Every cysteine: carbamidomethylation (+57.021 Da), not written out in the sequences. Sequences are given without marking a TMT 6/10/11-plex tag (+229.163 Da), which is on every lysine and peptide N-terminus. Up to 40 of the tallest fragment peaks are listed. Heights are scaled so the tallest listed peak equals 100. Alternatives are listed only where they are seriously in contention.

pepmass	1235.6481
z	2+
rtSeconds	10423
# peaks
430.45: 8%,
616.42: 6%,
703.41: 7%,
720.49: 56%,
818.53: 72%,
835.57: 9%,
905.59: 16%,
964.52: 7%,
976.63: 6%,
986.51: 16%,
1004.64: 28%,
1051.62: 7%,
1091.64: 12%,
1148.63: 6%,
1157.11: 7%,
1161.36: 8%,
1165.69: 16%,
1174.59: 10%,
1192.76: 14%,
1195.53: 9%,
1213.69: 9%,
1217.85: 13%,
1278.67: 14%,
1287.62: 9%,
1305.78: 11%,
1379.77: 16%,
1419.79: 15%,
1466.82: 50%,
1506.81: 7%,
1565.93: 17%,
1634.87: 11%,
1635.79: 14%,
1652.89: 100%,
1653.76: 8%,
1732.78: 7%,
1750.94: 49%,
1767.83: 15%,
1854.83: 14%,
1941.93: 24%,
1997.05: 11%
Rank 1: ISVSSDSVSTLNSEDFVLVSR - firm, 99%
Mods: only the fixed ones
Elemental formula: C103[13C]4H177N26[15N]O39
Theoretical neutral mass: 2469.2802 Da
Observed mass: 2469.282 Da
Marked peaks:
b2	430.45
b4	616.42
y6	720.49
b6	818.53
y7	835.57
b7	905.59
y8	964.52
a8	976.63
b8-H2O	986.51
b8	1004.64
y9	1051.62
b9	1091.64
y10-NH3	1148.63
y10	1165.69
b10-H2O	1174.59
b10	1192.76
y11	1278.67
b11-H2O	1287.62
b11	1305.78
y12	1379.77
b12	1419.79
y13	1466.82
b13	1506.81
y14	1565.93
y15-H2O	1634.87
b14	1635.79
y15	1652.89
y15 M+1	1653.76
b15-H2O	1732.78
b15	1750.94
y16	1767.83
y17	1854.83
y18	1941.93
b17	1997.05

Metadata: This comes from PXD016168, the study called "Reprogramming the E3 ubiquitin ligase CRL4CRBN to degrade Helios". Sample source (organism): Homo sapiens. Sample details: run type: fraction series; strain: Jurkat; material: cells; health: T-cell acute lymphoblastic leukemia cell line; time: 4 hours; tmt channels: vehicle (DMSO) x3, ALV1 1 µM, ALV2 1 µM; fraction: 10. Protein cleavage by trypsin. Measured on Orbitrap Fusion Lumos (CID). Low-resolution MS/MS; allow 0.5 m/z on fragment masses.